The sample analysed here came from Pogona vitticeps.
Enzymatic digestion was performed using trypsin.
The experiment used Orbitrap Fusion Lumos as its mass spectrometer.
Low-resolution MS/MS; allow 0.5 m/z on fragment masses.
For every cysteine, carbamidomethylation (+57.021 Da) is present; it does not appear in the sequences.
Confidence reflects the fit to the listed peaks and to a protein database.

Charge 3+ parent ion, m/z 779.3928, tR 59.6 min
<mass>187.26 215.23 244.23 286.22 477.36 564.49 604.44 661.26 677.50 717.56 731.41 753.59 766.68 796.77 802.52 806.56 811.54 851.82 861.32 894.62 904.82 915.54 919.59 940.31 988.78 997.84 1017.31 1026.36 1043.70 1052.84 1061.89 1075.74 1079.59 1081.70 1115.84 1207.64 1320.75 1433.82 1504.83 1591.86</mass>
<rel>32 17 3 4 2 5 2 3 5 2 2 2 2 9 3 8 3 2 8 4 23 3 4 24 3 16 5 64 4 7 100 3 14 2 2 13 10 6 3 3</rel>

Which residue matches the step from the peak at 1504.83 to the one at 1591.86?
Between the peaks lies a gap of 87.03, matching serine (S), for which the residue mass is 87.03.

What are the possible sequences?
DVAGDASESALLKCIELSSGSVK
Estimated confidence: confident, 99%

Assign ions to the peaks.
187.26: a2
215.23: b2
286.22: b3
477.36: y5
564.49: y6
604.44: y11 2+
661.26: y12 2+
677.50: y7
717.56: y13 2+
796.77: y15 2+
806.56: y8
861.32: y16 2+
904.82: y17 2+
919.59: y9
940.31: y18 2+
997.84: y19 2+
1017.31: y20-H2O 2+
1026.36: y20 2+
1052.84: y21-H2O 2+
1061.89: y21 2+
1079.59: y10
1207.64: y11
1320.75: y12
1433.82: y13
1504.83: y14
1591.86: y15

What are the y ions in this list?
y5, y6, y7, y8, y9, y10, y11, y12, y13, y14, y15, y16, y17, y18, y19, y20 and y21.

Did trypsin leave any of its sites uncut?
After K13; 1 in total.

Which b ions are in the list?
b2 and b3.